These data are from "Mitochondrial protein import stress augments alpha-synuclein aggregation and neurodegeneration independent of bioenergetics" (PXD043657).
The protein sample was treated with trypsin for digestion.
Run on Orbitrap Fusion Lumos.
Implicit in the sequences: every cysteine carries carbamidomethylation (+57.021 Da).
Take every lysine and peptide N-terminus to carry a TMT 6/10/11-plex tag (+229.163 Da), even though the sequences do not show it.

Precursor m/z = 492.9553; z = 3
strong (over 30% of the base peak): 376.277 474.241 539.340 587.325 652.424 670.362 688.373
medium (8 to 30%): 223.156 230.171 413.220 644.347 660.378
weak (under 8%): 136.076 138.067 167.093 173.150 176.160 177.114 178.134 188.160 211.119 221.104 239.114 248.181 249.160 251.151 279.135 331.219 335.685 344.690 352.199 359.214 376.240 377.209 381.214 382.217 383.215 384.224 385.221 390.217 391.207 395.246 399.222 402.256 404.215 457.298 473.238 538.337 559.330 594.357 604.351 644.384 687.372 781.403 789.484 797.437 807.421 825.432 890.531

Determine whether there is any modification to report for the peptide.
Nope.

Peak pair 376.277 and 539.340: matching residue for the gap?
The difference is 163.063, which corresponds to tyrosine (Y), residue mass 163.063.

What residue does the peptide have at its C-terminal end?
Lysine (K).

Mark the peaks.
[(136.076, "imm(Y)"), (211.119, "internal TH-CO"), (221.104, "internal TH-H2O"), (223.156, "internal HI-CO"), (230.171, "cleaved tag"), (239.114, "internal TH"), (251.151, "internal HI"), (331.219, "a1"), (352.199, "internal ITH"), (359.214, "b1"), (376.277, "y1"), (395.246, "y4++"), (404.215, "b5-H2O++"), (413.220, "b5++"), (474.241, "b2"), (539.340, "y2"), (559.330, "a3"), (587.325, "b3"), (652.424, "y3"), (660.378, "a4"), (670.362, "b4-H2O"), (688.373, "b4"), (789.484, "y4"), (797.437, "a5"), (807.421, "b5-H2O"), (825.432, "b5"), (890.531, "y5")]

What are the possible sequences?
  EDITHIYK [99%]

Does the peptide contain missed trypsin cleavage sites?
No.

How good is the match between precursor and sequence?
Referenced to the computed m/z of 492.9536, the error is +3.4 ppm.

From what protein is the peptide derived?
Protein-glutamine gamma-glutamyltransferase K (Tgm1, Q9JLF6), residues 537 to 544.

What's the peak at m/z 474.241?
m/z 474.241 = b2; the first 2 residues (ED), charge 1+.